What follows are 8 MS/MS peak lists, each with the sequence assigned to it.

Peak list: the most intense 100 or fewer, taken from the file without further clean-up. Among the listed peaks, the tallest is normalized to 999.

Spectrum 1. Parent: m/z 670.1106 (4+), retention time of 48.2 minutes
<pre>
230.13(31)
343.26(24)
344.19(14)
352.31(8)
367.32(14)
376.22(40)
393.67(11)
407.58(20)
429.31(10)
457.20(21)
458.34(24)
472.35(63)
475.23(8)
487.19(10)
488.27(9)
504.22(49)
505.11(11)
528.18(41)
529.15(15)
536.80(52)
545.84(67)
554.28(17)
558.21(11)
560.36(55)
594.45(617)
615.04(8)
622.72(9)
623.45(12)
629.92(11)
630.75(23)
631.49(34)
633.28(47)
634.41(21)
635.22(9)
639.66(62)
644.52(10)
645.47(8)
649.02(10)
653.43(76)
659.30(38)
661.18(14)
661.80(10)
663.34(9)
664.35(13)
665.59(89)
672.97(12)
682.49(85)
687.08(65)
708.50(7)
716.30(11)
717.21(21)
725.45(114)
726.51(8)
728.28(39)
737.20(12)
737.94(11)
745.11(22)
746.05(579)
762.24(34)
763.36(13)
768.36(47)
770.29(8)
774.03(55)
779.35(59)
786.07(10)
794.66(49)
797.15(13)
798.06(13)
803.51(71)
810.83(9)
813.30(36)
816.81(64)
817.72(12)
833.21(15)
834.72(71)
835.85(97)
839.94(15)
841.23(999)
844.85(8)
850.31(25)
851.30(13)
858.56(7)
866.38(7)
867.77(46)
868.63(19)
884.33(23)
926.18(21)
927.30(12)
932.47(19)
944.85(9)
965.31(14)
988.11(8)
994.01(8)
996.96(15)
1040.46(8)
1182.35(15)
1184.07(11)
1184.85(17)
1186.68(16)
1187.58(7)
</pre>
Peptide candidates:
- (tmt)-LWREEEDGQWK(tmt)EEQK(tmt) (99%)
Explained intensity: 43%
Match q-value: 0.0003
Organism: Mus musculus
Precursor neutral mass: 2676.413 Da
Fragment ions: 376.22 -> y1+ | 504.22 -> y2+ | 633.28 -> y3+ | 560.36 -> y5++ | 653.43 -> y6++ | 746.05 -> y8++ | 803.51 -> y9++ | 343.26 -> b1+ | 472.35 -> b5++ | 536.80 -> b6++ | 594.45 -> b7++ | 687.08 -> b9++ | 682.49 -> b12+++ | 725.45 -> b13+++ | 665.59 -> precursor-H2O++++ | 505.11 -> y2+ M+1 | 634.41 -> y3+ M+1

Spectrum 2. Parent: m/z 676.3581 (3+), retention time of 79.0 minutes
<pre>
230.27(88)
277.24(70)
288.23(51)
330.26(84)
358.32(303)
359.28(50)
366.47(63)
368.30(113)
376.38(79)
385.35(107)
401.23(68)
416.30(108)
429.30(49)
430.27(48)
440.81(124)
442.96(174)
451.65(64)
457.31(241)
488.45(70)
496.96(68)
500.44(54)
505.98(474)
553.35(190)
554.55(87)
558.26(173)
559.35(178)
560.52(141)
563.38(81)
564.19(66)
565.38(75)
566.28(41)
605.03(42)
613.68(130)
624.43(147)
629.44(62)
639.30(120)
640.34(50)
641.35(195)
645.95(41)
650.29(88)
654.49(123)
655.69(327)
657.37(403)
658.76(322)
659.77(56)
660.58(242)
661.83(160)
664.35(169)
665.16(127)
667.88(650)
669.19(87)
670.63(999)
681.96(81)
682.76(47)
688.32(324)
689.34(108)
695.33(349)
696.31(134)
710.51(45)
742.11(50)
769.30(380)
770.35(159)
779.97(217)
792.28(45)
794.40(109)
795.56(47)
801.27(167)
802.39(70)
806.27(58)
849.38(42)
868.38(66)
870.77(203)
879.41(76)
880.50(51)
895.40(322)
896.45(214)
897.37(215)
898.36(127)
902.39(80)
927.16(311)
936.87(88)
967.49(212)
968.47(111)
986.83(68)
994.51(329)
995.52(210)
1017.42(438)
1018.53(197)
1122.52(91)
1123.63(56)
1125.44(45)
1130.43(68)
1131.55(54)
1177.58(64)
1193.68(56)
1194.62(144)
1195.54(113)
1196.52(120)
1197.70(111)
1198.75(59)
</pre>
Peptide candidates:
- (tmt)-TVEELTDLQTDHQLR (99%)
Explained intensity: 30%
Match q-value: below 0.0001
Organism: Mus musculus
Precursor neutral mass: 2026.052 Da
Fragment ions: 288.23 -> y2+ | 416.30 -> y3+ | 553.35 -> y4+ | 277.24 -> y4++ | 769.30 -> y6+ | 385.35 -> y6++ | 897.37 -> y7+ | 505.98 -> y8++ | 1125.44 -> y9+ | 563.38 -> y9++ | 613.68 -> y10++ | 559.35 -> b3+ | 688.32 -> b4+ | 801.27 -> b5+ | 902.39 -> b6+ | 1017.42 -> b7+ | 1130.43 -> b8+ | 806.27 -> b12++ | 927.16 -> b14++ | 650.29 -> y5-H2O+ | 879.41 -> y7-H2O+ | 689.34 -> b4+ M+1 | 770.35 -> y6+ M+1 | 802.39 -> b5+ M+1 | 880.50 -> y7-H2O+ M+1 | 898.36 -> y7+ M+1 | 1018.53 -> b7+ M+1 | 1131.55 -> b8+ M+1

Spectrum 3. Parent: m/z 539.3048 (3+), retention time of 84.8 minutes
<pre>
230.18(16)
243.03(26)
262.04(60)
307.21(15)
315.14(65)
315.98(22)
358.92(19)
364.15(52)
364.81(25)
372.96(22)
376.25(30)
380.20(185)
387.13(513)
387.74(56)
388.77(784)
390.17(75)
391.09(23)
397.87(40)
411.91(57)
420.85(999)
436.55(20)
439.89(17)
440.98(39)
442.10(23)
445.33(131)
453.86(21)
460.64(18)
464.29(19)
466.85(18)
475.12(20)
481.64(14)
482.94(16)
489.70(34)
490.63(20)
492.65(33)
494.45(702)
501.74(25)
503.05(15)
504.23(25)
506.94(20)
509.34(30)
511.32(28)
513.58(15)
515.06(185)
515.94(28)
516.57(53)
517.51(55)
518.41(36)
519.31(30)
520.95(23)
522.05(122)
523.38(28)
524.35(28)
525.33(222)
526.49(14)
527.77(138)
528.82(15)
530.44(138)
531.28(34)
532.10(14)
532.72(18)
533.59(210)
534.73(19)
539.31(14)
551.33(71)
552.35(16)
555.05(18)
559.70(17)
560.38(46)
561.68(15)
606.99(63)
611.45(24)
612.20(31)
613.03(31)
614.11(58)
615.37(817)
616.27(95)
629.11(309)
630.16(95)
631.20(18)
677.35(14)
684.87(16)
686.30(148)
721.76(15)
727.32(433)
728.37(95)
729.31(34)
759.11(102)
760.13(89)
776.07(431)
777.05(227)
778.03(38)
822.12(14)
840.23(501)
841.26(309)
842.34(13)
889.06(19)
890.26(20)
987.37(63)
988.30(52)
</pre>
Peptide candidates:
- (tmt)-VLGDLIFNQPDR (99%)
Explained intensity: 69%
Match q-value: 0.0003
Organism: Mus musculus
Precursor neutral mass: 1614.893 Da
Fragment ions: 387.13 -> y3+ | 515.06 -> y4+ | 629.11 -> y5+ | 776.07 -> y6+ | 388.77 -> y6++ | 445.33 -> y7++ | 501.74 -> y8++ | 614.11 -> b4+ | 727.32 -> b5+ | 840.23 -> b6+ | 420.85 -> b6++ | 987.37 -> b7+ | 494.45 -> b7++ | 615.37 -> b9++ | 759.11 -> y6-NH3+ | 533.59 -> precursor-H2O+++ | 515.94 -> y4+ M+1 | 630.16 -> y5+ M+1 | 728.37 -> b5+ M+1 | 777.05 -> y6+ M+1 | 841.26 -> b6+ M+1

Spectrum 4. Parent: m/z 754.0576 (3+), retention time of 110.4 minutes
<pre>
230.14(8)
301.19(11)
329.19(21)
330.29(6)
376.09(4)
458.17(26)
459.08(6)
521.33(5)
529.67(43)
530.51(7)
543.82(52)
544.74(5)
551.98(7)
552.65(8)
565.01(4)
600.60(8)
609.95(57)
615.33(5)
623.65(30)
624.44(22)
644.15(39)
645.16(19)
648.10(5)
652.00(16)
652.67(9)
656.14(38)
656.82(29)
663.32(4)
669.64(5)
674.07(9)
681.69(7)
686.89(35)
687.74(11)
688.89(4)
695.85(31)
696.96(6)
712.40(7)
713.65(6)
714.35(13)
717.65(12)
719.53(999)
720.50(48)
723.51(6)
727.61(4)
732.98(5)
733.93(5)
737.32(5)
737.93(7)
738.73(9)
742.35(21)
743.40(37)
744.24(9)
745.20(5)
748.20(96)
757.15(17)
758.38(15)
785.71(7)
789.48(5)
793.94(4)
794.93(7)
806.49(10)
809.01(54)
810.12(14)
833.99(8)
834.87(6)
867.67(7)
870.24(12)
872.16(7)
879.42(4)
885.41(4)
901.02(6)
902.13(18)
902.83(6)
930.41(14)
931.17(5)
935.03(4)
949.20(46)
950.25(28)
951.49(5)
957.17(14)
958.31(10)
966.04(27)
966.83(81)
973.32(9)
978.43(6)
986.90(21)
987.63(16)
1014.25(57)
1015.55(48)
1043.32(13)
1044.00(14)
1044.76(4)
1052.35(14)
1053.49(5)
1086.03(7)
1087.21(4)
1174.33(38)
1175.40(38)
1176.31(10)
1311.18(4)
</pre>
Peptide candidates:
- (tmt)-VPTFC(cam)DHC(cam)GSLLWGLLR (99%)
Explained intensity: 26%
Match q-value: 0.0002
Organism: Mus musculus
Precursor neutral mass: 2259.151 Da
Fragment ions: 458.17 -> y4+ | 644.15 -> y5+ | 1014.25 -> y9+ | 1174.33 -> y10+ | 529.67 -> y13+++ | 966.83 -> y16++ | 329.19 -> b1+ | 949.20 -> b6+ | 543.82 -> b7++ | 623.65 -> b8++ | 695.85 -> b10++ | 809.01 -> b12++ | 986.90 -> b15++ | 748.20 -> precursor-H2O+++ | 459.08 -> y4+ M+1 | 645.16 -> y5+ M+1 | 950.25 -> b6+ M+1

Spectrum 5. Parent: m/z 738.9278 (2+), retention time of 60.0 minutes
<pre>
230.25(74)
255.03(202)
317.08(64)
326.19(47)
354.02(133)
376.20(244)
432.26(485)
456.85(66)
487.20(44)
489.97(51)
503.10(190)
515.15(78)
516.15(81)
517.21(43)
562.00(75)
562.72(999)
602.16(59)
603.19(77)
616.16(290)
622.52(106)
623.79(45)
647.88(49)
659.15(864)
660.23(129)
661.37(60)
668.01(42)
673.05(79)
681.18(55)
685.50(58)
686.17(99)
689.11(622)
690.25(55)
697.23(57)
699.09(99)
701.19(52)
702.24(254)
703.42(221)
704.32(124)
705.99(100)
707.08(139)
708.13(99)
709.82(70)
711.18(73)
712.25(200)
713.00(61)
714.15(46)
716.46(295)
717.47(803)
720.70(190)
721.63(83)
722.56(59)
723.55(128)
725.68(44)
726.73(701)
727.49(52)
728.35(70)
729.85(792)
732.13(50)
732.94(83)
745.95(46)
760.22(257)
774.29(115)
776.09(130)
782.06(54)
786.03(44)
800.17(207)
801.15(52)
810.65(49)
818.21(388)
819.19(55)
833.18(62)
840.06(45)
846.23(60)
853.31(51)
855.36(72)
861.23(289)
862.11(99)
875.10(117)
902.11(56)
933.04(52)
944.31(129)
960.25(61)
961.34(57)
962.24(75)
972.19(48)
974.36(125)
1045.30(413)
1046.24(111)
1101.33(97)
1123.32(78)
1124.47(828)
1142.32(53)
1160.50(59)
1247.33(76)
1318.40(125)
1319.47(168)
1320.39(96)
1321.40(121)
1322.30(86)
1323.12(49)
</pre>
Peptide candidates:
- (tmt)-SDALTTPWK(tmt) (99%)
Explained intensity: 40%
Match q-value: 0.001
Organism: Mus musculus
Precursor neutral mass: 1475.841 Da
Fragment ions: 376.20 -> y1+ | 562.00 -> y2+ | 659.15 -> y3+ | 760.22 -> y4+ | 861.23 -> y5+ | 974.36 -> y6+ | 1045.30 -> y7+ | 1160.50 -> y8+ | 317.08 -> b1+ | 432.26 -> b2+ | 503.10 -> b3+ | 616.16 -> b4+ | 717.47 -> b5+ | 818.21 -> b6+ | 1101.33 -> b8+ | 699.09 -> b5-H2O+ | 800.17 -> b6-H2O+ | 729.85 -> precursor-H2O++ | 660.23 -> y3+ M+1 | 801.15 -> b6-H2O+ M+1 | 819.19 -> b6+ M+1 | 862.11 -> y5+ M+1 | 1046.24 -> y7+ M+1

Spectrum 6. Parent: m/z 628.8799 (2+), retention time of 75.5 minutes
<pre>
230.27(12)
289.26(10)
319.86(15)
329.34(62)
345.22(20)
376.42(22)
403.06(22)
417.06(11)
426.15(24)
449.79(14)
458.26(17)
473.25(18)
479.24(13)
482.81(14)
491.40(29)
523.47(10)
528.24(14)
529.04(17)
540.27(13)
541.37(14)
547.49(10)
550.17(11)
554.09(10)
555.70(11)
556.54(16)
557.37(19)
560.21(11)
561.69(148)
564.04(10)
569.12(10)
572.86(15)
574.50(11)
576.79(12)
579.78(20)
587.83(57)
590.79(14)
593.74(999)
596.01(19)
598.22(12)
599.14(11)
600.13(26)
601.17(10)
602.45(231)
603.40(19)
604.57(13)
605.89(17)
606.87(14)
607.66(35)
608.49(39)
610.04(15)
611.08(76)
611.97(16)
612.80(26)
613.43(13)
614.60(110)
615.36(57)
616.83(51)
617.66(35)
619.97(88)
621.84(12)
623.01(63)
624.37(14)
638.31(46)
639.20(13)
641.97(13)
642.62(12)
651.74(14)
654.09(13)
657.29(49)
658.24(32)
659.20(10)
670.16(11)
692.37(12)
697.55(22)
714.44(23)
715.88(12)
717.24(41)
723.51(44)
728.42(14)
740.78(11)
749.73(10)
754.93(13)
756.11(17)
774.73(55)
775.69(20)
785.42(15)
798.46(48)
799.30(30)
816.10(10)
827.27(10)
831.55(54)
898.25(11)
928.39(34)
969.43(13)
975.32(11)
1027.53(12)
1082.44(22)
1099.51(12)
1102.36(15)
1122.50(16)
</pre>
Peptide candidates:
- (tmt)-VEALNAAALR (90%)
Explained intensity: 9%
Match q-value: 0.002
Organism: Mus musculus
Precursor neutral mass: 1255.745 Da
Fragment ions: 928.39 -> y9+ | 329.34 -> b1+ | 1082.44 -> b9+ | 614.60 -> a4+ | 619.97 -> precursor-H2O++

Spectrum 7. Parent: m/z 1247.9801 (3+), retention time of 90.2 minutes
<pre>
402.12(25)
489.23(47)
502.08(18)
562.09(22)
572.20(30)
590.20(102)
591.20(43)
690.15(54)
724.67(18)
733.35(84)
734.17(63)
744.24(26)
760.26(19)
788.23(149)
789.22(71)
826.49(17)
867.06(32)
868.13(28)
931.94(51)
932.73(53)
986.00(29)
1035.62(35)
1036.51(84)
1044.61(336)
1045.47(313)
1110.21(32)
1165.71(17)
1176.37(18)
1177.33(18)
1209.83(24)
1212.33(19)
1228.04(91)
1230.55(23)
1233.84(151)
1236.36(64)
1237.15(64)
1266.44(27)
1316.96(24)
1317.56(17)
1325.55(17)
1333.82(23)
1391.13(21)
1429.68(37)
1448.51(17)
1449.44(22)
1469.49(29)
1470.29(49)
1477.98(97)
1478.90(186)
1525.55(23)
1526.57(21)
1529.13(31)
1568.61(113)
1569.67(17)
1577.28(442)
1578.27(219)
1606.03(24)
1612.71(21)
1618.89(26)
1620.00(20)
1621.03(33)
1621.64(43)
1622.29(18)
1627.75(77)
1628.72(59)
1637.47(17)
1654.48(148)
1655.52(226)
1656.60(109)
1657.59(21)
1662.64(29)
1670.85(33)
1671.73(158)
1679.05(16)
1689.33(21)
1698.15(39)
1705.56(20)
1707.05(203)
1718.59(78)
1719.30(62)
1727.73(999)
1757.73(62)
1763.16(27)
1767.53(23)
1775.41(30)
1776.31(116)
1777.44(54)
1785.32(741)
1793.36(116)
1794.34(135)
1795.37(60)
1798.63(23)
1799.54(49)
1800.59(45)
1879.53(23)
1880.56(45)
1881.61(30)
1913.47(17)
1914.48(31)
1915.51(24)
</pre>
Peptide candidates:
- (tmt)-TASTPTPPQTGGSLEPQPNGESPQVAVIIRPDDR (99%)
Explained intensity: 23%
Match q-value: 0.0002
Organism: Mus musculus
Precursor neutral mass: 3740.918 Da
Fragment ions: 502.08 -> y4+ | 733.35 -> y13++ | 1044.61 -> y19++ | 1477.98 -> y28++ | 1577.28 -> y30++ | 1670.85 -> y32++ | 402.12 -> b2+ | 489.23 -> b3+ | 590.20 -> b4+ | 788.23 -> b6+ | 1325.55 -> b12+ | 1525.55 -> b14+ | 1654.48 -> b15+ | 1036.51 -> y9-H2O+ | 572.20 -> b4-H2O+ | 591.20 -> b4+ M+1 | 789.22 -> b6+ M+1 | 1526.57 -> b14+ M+1

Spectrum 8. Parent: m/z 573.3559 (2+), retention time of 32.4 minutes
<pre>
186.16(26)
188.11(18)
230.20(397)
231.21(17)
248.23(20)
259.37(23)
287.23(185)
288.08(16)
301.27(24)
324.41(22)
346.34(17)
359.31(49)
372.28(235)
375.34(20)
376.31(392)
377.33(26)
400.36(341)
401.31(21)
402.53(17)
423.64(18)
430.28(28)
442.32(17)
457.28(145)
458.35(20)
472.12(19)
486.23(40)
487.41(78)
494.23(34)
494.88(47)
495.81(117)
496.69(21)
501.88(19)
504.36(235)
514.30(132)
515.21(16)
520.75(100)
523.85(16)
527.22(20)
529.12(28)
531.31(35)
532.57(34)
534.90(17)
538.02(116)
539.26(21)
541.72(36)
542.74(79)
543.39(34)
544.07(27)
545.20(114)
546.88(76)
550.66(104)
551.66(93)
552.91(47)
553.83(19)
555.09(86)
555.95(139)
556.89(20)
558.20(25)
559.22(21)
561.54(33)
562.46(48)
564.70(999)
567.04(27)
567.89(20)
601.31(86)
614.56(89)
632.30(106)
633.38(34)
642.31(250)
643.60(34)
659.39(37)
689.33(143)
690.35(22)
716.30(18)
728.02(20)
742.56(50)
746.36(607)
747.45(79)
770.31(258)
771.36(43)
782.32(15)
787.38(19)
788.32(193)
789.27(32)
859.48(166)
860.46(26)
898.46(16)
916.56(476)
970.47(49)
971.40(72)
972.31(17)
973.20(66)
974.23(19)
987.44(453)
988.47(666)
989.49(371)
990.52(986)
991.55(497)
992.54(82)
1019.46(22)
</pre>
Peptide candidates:
- (tmt)-GLGGQQK(tmt) (99%)
Explained intensity: 40%
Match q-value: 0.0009
Organism: Mus musculus
Precursor neutral mass: 1144.697 Da
Fragment ions: 376.31 -> y1+ | 504.36 -> y2+ | 632.30 -> y3+ | 689.33 -> y4+ | 746.36 -> y5+ | 859.48 -> y6+ | 430.28 -> y6++ | 287.23 -> b1+ | 400.36 -> b2+ | 457.28 -> b3+ | 514.30 -> b4+ | 642.31 -> b5+ | 770.31 -> b6+ | 359.31 -> y1-NH3+ | 372.28 -> a2+ | 564.70 -> precursor-H2O++ | 377.33 -> y1+ M+1 | 401.31 -> b2+ M+1 | 458.35 -> b3+ M+1 | 515.21 -> b4+ M+1 | 633.38 -> y3+ M+1 | 690.35 -> y4+ M+1 | 747.45 -> y5+ M+1 | 771.36 -> b6+ M+1 | 860.46 -> y6+ M+1

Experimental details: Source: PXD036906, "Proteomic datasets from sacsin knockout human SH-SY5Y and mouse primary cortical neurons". In terms of species, the sample is from Mus musculus. Digestion protease: trypsin. Fragmentation: CID. The fragment scans are low resolution (about ±0.5 m/z).